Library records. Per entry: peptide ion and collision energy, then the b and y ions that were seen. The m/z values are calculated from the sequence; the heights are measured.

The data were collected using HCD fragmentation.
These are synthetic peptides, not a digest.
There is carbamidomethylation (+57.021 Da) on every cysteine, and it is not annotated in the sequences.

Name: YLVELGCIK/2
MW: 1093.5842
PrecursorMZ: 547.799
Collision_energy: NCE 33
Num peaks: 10
147.113 18 y1
260.197 12 y2
277.155 51 b2
376.223 3 b3
420.228 8 y3
477.249 35 y4
590.333 40 y5
719.376 45 y6
818.444 100 y7
931.528 13 y8

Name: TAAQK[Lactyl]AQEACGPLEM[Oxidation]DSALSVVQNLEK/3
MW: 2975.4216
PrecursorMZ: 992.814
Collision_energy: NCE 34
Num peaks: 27
147.113 100 y1
173.092 31 b2
244.129 17 b3
276.155 34 y2
372.188 26 b4
386.203 13 b7^2+
389.239 19 y3
503.282 48 y4
572.304 35 b5
631.341 24 y5
643.341 31 b6
730.409 56 y6
771.400 21 b7
829.478 35 y7
900.442 19 b8
916.510 98 y8
923.467 15 y17^2+
971.479 29 b9
1003.482 19 y18^2+
1029.594 55 y9
1100.631 28 y10
1187.663 25 y11
1188.531 17 b11
1302.690 24 y12
1351.144 19 b25^2+
1398.668 14 b13
1449.725 19 y13

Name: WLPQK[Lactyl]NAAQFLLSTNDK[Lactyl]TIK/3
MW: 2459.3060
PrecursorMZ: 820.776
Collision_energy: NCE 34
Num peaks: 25
147.113 17 y1
260.197 8 y2
300.171 14 b2
361.245 14 y3
420.224 14 b6^2+
455.743 29 b7^2+
491.261 17 b8^2+
525.282 4 b4
555.291 8 b9^2+
561.361 14 y4
628.825 12 b10^2+
676.377 8 y11^2+
676.388 8 y5
725.398 7 b5
790.430 18 y6
839.441 14 b6
891.478 39 y7
910.478 13 b7
978.510 100 y8
981.515 18 b8
1091.594 59 y9
1109.574 24 b9
1204.678 16 y10
1256.642 16 b10
1351.747 14 y11

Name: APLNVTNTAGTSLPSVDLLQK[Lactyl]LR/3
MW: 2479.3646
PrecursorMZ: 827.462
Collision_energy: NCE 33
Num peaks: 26
169.097 3 b2
175.119 14 y1
282.181 2 b3
288.203 7 y2
308.692 1 y4^2+
396.224 4 b4
488.319 11 y3
495.293 8 b5
596.340 3 b6
616.378 20 y4
620.867 14 y10^2+
710.383 4 b7
729.462 20 y5
811.431 10 b8
842.546 18 y6
882.468 9 b9
939.489 4 b10
957.573 29 y7
1040.537 2 b11
1056.641 11 y8
1127.569 2 b12
1143.673 18 y9
1153.634 2 b22^2+
1240.726 100 y10
1353.810 2 y11
1440.842 3 y12

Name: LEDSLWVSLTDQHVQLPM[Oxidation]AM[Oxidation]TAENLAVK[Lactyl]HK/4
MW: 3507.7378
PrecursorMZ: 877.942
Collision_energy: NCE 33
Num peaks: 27
147.113 41 y1
243.134 97 b2
284.172 53 y2
358.161 42 b3
445.193 58 b4
484.288 77 y3
558.277 25 b5
583.356 37 y4
591.828 11 y10^2+
654.393 60 y5
665.345 13 y11^2+
700.864 15 y12^2+
744.356 14 b6
767.477 33 y6
822.908 100 y14^2+
843.425 12 b7
879.450 13 y15^2+
881.520 45 y7
993.013 11 y17^2+
1010.563 62 y8
1081.600 49 y9
1182.648 65 y10
1329.683 16 y11
1333.667 24 y23^2+
1383.202 15 y24^2+
1400.720 27 y12
1644.808 23 y14